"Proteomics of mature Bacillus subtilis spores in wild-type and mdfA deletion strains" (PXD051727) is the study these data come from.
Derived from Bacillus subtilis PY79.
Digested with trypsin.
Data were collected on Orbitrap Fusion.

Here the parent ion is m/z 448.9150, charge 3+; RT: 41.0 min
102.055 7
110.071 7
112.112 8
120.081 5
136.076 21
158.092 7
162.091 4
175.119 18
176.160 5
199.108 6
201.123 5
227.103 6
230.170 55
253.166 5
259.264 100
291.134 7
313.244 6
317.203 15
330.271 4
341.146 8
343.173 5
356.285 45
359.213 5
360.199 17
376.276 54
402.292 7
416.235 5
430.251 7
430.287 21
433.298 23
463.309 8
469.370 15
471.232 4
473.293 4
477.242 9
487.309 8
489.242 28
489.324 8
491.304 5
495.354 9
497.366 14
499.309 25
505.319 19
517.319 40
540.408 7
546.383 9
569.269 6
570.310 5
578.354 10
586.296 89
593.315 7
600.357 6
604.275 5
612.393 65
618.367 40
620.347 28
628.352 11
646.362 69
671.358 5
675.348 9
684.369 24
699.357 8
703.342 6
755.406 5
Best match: (+229.16)-SLSELPENAR, high, 99%
Mods: a TMT 6/10/11-plex tag on the N-terminus
Chemical formula: C54[13C]4H98N15[15N]O20
Theoretical neutral mass: 1343.7248 Da
Intensity explained: 44%
Backbone bonds with an ion: 8 of 9
Protein match: Adenylosuccinate synthetase (purA, P29726)
Protein positions: 385-394
Neutral mass: 1343.723 Da
Residues the ladder does not order: N8-A9
Explained peaks:
* 102.055 = immonium E
* 158.092 = y(1)-17
* 175.119 = y(1)
* 230.170 = intact tag
* 317.203 = b(1)
* 341.146 = internal PEN
* 343.173 = y(3)-17
* 360.199 = y(3)
* 402.292 = a(2)
* 430.287 = b(2)
* 471.232 = y(4)-18
* 489.242 = y(4)
* 489.324 = a(3)
* 499.309 = b(3)-18
* 517.319 = b(3)
* 569.269 = y(5)-17
* 586.296 = y(5)
* 618.367 = a(4)
* 628.352 = b(4)-18
* 646.362 = b(4)